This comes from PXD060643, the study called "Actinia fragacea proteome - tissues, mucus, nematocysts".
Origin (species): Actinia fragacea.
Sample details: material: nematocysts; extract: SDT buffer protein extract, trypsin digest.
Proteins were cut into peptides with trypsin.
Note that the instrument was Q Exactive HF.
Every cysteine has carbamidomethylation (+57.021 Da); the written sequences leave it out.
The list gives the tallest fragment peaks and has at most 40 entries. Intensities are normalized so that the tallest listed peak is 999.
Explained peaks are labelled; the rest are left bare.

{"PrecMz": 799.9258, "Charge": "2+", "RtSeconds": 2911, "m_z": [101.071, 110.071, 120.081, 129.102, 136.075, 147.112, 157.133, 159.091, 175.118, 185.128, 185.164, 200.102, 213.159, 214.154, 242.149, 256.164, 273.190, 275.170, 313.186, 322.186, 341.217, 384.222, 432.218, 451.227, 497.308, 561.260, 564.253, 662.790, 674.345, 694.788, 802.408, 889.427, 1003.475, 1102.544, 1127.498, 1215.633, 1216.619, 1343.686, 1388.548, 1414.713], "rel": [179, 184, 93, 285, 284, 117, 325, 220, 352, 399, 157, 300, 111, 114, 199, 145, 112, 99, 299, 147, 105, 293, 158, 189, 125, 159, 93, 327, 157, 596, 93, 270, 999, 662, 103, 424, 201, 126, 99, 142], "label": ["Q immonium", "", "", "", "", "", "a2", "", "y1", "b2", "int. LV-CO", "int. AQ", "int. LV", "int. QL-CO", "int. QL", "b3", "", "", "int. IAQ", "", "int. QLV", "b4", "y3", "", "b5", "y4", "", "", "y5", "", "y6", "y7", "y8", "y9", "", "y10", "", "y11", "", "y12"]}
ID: AIAQLVNSQLEQER, 99%
Monoisotopic mass: 1597.8424 Da | Precursor error: -3.3 ppm | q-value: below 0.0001 | Order taken from the database: A1-I2, Q12-E13